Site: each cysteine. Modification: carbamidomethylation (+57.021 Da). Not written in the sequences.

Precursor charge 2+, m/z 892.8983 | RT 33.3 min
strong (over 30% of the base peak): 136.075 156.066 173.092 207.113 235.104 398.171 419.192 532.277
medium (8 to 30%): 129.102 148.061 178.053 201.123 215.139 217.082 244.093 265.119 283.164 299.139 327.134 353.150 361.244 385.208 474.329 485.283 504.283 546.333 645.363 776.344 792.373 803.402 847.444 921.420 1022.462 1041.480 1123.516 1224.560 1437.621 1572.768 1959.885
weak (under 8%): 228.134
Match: SFYYTTTEKDSNLSE, probability 99%
Chemical formula: C78H113N17O31
Precursor error: +1.8 ppm
Bonds covered: 9 of 14
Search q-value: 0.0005
Precursor neutral mass: 1783.782 Da
Stretches of unproven order: S1-F2, K9-N12, L13-S14
Ions assigned:
ion	m/z
y1+	148.061
y7+	792.373
y8+	921.420
y9+	1022.462
y10+	1123.516
y11+	1224.560
b2+	235.104
b3+	398.171
b12+	1437.621
y2-H2O+	217.082
a2+	207.113
int(LS)	201.123
int(NL)	228.134
int(YT)	265.119
int(YY-CO)	299.139
int(YY)	327.134
immonium Y	136.075

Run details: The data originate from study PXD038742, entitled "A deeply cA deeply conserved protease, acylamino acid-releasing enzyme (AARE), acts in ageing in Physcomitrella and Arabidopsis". The sample: organism: Physcomitrella patens. Protein digestion was performed with trypsin. MS used: Q Exactive.